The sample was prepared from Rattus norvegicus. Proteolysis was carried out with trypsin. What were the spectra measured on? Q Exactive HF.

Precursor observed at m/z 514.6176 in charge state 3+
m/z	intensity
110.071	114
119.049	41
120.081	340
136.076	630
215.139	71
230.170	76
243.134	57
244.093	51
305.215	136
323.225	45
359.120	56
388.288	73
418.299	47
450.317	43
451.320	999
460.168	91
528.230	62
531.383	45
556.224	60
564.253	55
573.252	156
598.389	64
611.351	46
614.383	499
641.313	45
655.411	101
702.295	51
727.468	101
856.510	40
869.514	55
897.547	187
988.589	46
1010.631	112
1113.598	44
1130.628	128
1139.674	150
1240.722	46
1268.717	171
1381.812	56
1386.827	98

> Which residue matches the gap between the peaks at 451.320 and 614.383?
With a residue mass of 163.063, tyrosine (Y) matches the gap of 163.063.

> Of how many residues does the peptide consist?
Number of residues: 10.

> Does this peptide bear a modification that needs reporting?
Yes, report a TMTpro tag on K10.

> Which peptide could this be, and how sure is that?
ITDNELELYK[TMTpro] (confident, 99%)

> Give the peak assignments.
451.32 y(1), 136.08 immonium Y, 614.38 y(2), 573.25 b(5), 305.22 whole tag, 727.47 y(3), 460.17 internal-TDNE, 215.14 b(2), 556.22 b(5)-NH3, 243.13 internal-EL, 359.12 internal-DNE, 244.09 internal-NE, 856.51 y(4)

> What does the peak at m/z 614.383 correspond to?
m/z 614.383: y(2), the last 2 residues (YK), charge 1+.

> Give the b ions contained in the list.
b2 and b5.

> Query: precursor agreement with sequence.
The theoretical value, m/z 514.6176, yields a relative error of 0.0 ppm.

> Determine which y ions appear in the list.
y1, y2, y3 and y4.